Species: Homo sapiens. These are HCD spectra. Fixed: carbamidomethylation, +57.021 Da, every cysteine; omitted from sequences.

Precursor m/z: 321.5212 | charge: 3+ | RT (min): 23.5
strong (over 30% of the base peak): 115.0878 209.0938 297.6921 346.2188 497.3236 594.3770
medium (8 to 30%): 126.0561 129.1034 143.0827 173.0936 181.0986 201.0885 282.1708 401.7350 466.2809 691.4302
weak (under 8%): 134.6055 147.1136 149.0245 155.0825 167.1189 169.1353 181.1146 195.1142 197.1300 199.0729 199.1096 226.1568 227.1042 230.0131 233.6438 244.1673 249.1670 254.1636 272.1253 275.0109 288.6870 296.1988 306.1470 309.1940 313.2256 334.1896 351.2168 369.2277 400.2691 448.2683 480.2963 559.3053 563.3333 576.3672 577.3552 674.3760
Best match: AAEPPPRPK
Estimated confidence: almost certain
Theoretical neutral mass: 961.5345 Da; Precursor mass error: +7.5 ppm; Intensity explained: 82%; Protein: Neutrophil cytosol factor 2 (NCF2, P19878); Taxon: Homo sapiens; Precursor neutral mass: 961.542 Da; Order taken from the database: none
Assigned peaks: {"y(5)": 594.3770, "y(6)^2": 346.2188, "y(4)": 497.3236, "y(5)^2": 297.6921, "a(2)": 115.0878, "internal EP-H2O": 209.0938, "b(2)": 143.0827, "y(6)": 691.4302, "y(7)-H2O^2": 401.7350, "internal AE-CO": 173.0936, "y(1)-H2O": 129.1034, "internal AE": 201.0885, "internal EP-CO": 199.1096, "internal PR": 254.1636, "y(3)": 400.2691, "internal PPR": 351.2168, "y(2)": 244.1673, "internal EP": 227.1042, "internal PP": 195.1142, "y(5)-NH3": 577.3552, "y(4)^2": 249.1670, "y(4)-NH3": 480.2963, "b(3)": 272.1253, "internal PP-CO": 167.1189, "y(1)": 147.1136, "internal PPPR": 448.2683, "y(2)-H2O": 226.1568}